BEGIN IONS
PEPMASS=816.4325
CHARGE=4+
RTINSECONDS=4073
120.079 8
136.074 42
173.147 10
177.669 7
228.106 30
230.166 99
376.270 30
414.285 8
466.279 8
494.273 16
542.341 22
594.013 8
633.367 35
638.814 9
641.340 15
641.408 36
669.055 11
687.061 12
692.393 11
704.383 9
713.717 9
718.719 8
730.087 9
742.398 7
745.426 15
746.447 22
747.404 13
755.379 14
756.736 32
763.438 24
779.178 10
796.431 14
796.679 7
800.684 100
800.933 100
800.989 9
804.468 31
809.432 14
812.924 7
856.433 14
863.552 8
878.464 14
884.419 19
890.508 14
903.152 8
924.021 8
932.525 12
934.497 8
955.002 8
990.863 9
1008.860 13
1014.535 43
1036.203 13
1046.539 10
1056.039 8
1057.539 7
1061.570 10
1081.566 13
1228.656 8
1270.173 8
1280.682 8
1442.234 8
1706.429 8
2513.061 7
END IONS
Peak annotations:
* 120.079 = immonium F
* 136.074 = immonium Y
* 230.166 = cleaved tag
* 376.270 = y(1)
* 466.279 = a(2)
* 494.273 = b(2)
* 633.367 = y(3)
* 641.340 = b(3)
* 746.447 = y(4)
* 755.379 = b(4)
* 884.419 = b(5)
* 932.525 = y(5)
* 1061.570 = y(6)
Best candidate: (tmt)-TYFNEM(ox)VENK(tmt)K(tmt)NEWIQEK(tmt) (confident)
Molecular formula: C136[13C]16H236N30[15N]4O42S | Monoisotopic mass: 3261.7515 Da | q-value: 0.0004 | Source protein: Mast/stem cell growth factor receptor Kit (Kit, P05532) | Protein positions: 70-87 | Organism: Mus musculus | Neutral mass: 3261.701 Da | Stretches of unproven order: T1-Y2, M6-N12, Q16-E17

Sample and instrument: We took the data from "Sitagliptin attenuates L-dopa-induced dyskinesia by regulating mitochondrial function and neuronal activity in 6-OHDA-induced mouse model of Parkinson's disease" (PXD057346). Source organism: Mus musculus. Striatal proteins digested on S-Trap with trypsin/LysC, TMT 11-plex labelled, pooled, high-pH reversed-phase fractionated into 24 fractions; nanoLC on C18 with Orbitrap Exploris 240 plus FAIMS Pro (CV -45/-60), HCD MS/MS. The sample: run type: fraction series; material: striatum; mixed conditions: vehicle + L-dopa and sitagliptin + L-dopa; fraction: fraction 11. Proteins were digested with trypsin. The mass spectrometer used was Orbitrap Exploris 240, with HCD as the fragmentation method.